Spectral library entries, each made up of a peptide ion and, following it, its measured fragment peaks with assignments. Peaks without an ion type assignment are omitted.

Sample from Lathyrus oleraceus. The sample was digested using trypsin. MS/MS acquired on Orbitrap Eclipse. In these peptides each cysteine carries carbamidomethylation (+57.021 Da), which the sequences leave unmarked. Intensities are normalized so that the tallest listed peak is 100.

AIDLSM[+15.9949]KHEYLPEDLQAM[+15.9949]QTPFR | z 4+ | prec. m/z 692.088
120.080 9 Imm-F
157.133 46 a2
173.128 15 int. LS-CO
175.119 14 y1
185.129 12 b2
201.123 13 int. LS
227.103 7 int. PE
229.118 6 int. ID
300.156 17 b3
342.130 46 int. PED
402.216 8 y3-NH3
419.241 44 y3
455.214 12 int. LPED
488.734 7 y8-H2O^2
520.288 29 y4
583.275 8 int. PEDLQ
602.789 10 b10^2
630.332 8 y5-H2O
631.323 13 y5-NH3
648.348 52 y5
659.329 25 b11^2
667.318 13 y11-H2O^2
731.384 25 y6-CH4SO
772.377 13 b13^2
795.383 34 y6
802.423 39 y7-CH4SO
820.886 7 b14-H2O^2
829.892 100 b14^2
866.420 59 y7
886.434 28 b15^2
930.484 9 y8-CH4SO
950.460 11 b16^2
994.482 12 y8
1133.527 12 y18^2
1204.561 7 b10
1253.654 9 b11-CH4SO
1317.647 27 b11
How sure: 99%

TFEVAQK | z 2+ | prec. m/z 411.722
74.060 7 a1
84.044 9 Imm-E-H2O
84.081 5 Imm-K-NH3
101.071 10 Imm-Q
102.055 1 Imm-E
120.081 24 Imm-F
129.102 10 y1-H2O
130.086 5 y1-NH3
147.113 8 y1
171.113 1 int. VA
200.103 7 int. AQ
201.124 6 int. EV-CO
211.108 2 int. EV-H2O
221.129 100 a2
229.119 4 int. EV
231.114 1 b2-H2O
249.124 13 b2
257.162 8 y2-H2O
258.146 15 y2-NH3
275.172 9 y2
277.119 7 int. FE
282.146 4 int. EVA-H2O
299.173 5 int. VAQ
300.156 3 int. EVA
329.183 2 y3-NH3
346.210 21 y3
360.156 1 b3-H2O
376.188 3 int. FEV
378.167 3 b3
428.215 1 int. EVAQ
445.279 14 y4
447.225 1 int. FEVA
556.311 8 y5-H2O
557.295 2 y5-NH3
574.321 24 y5
721.390 5 y6
How sure: 99%

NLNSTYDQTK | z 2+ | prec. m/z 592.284
86.096 6 Imm-L/I
87.055 2 a1
88.039 5 Imm-D
129.102 5 y1-H2O
130.086 2 y1-NH3
136.076 2 Imm-Y
147.113 4 y1
200.139 100 a2
202.083 3 int. NS
211.108 7 b2-NH3
228.135 26 b2
248.161 7 y2
325.151 5 b3-NH3
342.177 6 b3
358.209 5 y3-H2O
359.193 7 y3-NH3
376.220 9 y3
407.157 2 int. YDQ
467.179 2 int. STYD
469.716 2 y8-H2O^2
473.235 2 y4-H2O
491.247 13 y4
508.207 2 int. TYDQ
636.296 2 y5-H2O
654.311 22 y5
755.358 20 y6
824.376 3 y7-H2O
842.390 38 y7
938.425 8 y8-H2O
939.404 20 y8-NH3
956.432 74 y8
How sure: 99%

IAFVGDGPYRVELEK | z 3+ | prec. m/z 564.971
120.081 76 Imm-F
129.102 20 y1-H2O
130.086 17 y1-NH3
136.076 11 Imm-Y
147.113 25 y1
157.133 52 a2
185.129 38 b2
191.118 22 int. AF-CO
219.113 11 int. AF
219.150 51 int. FV-CO
247.145 11 int. FV
258.145 19 y2-H2O
276.156 17 y2
332.198 15 b3
389.242 16 y3
419.194 5 int. FVGD
517.293 6 y8^2
518.289 6 y4
545.800 81 y9^2
603.313 8 b6
631.824 89 y11^2
681.358 58 y12^2
746.385 6 y13-NH3^2
754.892 78 y13^2
755.394 100 y13^2+i
790.410 52 y14^2
790.912 66 y14^2+i
1033.568 8 y8
1090.589 30 y9
1205.619 7 y10
1262.637 31 y11
1361.706 5 y12
How sure: 99%